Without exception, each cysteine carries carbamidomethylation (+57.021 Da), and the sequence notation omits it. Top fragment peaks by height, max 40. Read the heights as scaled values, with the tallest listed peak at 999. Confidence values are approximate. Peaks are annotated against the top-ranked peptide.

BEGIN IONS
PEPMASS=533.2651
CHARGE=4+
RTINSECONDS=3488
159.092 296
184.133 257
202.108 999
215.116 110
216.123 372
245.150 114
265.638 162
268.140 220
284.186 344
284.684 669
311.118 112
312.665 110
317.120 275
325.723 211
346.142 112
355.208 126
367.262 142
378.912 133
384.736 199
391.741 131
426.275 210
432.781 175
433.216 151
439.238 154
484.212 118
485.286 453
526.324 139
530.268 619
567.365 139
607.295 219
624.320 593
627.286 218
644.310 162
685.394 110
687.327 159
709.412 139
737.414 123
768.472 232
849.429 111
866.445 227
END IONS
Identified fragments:
ion	m/z
y4	433.216
y5	530.268
y5^2	265.638
y6	644.310
b4	439.238
b6	624.320
b6^2	312.665
b7	737.414
b8	866.445
b12^2	687.327
b15^2	849.429
y2-NH3	215.116
y6-NH3	627.286
b2-NH3	268.140
b6-NH3	607.295
a7	709.412
imm. W	159.092
Top hit: QRPGQGLEWIGEINPSNGR, carrying a sodium ion in place of a proton (+21.982 Da) at an undetermined site - 0.40; other - 0.60
Precursor neutral mass: 2129.031 Da

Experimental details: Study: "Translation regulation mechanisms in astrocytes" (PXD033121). The sample originates from Mus musculus. The proteins underwent trypsin digestion. Fragmentation by HCD; spectra measured on Q Exactive HF.